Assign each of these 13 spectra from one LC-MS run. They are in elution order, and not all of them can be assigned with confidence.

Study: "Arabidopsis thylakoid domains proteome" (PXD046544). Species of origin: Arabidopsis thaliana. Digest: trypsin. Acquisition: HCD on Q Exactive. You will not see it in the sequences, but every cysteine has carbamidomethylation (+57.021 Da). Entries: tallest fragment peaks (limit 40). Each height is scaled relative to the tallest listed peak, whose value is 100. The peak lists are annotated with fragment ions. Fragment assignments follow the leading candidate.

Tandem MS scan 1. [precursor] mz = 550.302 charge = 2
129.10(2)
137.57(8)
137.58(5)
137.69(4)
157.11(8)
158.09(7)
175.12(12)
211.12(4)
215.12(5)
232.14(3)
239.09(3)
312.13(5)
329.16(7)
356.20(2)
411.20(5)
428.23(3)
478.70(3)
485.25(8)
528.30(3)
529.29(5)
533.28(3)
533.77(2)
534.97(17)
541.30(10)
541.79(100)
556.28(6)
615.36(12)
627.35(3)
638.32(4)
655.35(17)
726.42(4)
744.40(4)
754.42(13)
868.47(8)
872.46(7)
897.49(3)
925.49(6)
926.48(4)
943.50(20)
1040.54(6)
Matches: no confident match

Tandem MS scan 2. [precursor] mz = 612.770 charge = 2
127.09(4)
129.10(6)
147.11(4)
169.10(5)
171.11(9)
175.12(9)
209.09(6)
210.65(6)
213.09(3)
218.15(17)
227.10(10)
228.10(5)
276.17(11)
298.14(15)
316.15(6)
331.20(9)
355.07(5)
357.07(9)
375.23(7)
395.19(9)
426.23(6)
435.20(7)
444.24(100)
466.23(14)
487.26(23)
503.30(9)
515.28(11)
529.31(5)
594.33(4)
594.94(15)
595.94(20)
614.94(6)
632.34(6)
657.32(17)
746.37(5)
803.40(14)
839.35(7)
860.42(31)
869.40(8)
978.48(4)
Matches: unidentified

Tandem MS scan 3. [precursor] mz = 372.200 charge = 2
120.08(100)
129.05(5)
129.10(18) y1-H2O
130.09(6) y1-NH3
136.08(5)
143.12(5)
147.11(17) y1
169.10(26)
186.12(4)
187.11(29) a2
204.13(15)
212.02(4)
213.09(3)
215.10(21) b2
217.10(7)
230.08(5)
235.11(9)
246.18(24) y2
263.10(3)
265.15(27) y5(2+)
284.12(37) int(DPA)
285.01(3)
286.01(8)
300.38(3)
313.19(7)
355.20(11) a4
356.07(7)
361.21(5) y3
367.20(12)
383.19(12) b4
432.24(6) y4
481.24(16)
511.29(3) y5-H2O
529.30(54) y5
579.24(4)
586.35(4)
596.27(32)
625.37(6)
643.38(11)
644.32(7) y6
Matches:
1. VDPADVK (prob. 0.95)
Share of listed intensity explained: 48%
Cleavages seen: 6 of 6
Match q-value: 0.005

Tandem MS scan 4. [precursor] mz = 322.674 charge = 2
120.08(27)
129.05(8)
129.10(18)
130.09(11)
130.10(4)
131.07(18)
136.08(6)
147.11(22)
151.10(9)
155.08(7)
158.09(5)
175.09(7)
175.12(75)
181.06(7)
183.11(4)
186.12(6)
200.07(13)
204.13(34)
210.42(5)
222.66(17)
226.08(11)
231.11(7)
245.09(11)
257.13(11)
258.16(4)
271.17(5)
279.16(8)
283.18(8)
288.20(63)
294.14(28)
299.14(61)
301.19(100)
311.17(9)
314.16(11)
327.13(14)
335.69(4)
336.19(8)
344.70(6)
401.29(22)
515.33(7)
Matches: none found

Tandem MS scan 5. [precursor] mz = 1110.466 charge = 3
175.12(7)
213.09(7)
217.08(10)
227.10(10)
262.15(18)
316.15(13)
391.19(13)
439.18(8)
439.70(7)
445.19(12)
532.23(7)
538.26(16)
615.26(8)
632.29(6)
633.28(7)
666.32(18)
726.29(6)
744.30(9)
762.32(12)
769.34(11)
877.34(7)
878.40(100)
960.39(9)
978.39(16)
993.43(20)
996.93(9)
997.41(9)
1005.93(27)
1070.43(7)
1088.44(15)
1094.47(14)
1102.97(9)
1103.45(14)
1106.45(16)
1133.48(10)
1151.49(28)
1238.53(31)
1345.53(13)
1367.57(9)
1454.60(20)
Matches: no confident match

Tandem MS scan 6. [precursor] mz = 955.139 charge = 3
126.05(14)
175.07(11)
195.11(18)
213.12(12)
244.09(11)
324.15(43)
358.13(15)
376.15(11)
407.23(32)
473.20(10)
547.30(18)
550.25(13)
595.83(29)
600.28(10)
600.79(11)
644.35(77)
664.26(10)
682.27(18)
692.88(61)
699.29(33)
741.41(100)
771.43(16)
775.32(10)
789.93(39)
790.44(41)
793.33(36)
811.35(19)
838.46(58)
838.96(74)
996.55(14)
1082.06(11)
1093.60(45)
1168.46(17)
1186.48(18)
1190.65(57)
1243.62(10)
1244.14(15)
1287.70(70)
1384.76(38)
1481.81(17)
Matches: no reliable match

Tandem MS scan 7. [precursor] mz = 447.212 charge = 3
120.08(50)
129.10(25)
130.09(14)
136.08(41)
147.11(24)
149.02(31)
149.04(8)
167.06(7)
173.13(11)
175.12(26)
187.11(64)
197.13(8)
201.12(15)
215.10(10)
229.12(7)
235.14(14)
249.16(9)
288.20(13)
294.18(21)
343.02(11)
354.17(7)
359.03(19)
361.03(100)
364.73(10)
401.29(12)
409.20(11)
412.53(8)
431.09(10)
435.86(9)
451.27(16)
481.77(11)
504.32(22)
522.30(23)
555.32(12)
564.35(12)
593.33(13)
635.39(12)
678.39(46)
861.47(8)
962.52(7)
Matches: unidentified

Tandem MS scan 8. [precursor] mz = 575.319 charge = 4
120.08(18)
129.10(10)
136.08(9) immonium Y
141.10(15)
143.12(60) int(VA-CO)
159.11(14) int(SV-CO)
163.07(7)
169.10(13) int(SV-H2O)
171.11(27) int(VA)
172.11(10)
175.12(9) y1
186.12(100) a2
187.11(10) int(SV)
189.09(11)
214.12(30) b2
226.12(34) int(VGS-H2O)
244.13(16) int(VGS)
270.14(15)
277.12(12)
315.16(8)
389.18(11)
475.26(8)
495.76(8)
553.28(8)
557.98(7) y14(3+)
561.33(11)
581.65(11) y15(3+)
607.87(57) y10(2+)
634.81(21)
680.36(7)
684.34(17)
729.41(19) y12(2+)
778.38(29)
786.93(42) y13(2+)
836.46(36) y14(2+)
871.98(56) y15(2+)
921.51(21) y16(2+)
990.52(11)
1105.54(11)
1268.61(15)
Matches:
1. NVGSVVAVDQDPKTRYPVVVR (prob. 0.90)
Share of listed intensity explained: 68%
Cleavages seen: 8 of 20
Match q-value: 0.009

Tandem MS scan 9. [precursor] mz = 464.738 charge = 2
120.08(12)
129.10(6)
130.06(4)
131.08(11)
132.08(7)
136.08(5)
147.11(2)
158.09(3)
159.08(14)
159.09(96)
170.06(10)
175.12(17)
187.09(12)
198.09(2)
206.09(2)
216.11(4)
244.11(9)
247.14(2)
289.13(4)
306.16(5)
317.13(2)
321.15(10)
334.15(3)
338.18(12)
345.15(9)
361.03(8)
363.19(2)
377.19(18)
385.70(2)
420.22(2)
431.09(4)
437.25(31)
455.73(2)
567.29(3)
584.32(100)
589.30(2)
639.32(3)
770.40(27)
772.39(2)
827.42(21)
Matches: unknown

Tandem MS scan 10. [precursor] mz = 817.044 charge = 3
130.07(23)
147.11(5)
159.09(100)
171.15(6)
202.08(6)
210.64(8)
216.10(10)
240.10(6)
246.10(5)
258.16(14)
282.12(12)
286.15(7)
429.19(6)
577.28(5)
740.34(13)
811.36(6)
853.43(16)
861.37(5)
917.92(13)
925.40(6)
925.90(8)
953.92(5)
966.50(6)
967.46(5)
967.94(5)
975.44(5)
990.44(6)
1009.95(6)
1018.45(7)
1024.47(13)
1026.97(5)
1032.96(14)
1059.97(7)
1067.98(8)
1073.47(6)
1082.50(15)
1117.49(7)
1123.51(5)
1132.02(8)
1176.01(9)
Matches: no reliable match

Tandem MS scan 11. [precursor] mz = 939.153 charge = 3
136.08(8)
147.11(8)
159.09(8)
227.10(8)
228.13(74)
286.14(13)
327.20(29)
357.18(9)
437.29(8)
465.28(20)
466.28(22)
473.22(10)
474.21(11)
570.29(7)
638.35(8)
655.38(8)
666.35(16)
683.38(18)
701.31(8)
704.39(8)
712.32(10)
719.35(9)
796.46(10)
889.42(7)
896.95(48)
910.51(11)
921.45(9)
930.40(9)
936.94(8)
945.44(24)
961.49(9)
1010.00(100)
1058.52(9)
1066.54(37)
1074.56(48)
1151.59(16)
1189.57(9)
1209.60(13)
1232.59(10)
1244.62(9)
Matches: unknown

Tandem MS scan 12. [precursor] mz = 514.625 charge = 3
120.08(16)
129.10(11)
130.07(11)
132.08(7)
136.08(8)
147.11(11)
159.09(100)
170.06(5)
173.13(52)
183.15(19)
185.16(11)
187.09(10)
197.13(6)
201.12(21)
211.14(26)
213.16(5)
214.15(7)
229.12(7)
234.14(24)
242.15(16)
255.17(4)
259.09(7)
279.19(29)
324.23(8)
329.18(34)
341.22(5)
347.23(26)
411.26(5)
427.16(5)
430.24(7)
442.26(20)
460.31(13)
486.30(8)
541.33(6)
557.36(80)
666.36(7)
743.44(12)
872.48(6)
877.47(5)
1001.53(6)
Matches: not identified

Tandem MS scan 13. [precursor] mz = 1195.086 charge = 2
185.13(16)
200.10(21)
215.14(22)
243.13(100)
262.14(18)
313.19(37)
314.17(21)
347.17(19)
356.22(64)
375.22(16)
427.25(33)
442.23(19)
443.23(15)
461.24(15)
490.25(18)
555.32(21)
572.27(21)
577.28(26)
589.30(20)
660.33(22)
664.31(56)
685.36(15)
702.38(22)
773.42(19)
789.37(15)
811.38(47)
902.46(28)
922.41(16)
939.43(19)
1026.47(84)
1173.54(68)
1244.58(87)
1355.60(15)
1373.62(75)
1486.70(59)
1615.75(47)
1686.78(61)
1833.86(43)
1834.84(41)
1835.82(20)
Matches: not identified
Some peaks fit a peptide that may have been co-isolated: LELAQFAELEAFSQFSSDLDK, 2+, precursor 1194.59. Ions: 243.13 [b2] | 262.14 [y2] | 356.22 [b3] | 375.22 [y3] | 427.25 [b4] | 490.25 [y4] | 555.32 [b5] | 577.28 [y5] | 664.31 [y6] | 702.38 [b6] | 773.42 [b7] | 811.38 [y7] | 902.46 [b8] | 1026.47 [y9] | 1173.54 [y10] | 1244.58 [y11] | 1373.62 [y12] | 1486.70 [y13] | 1615.75 [y14] | 1686.78 [y15] | 1833.86 [y16]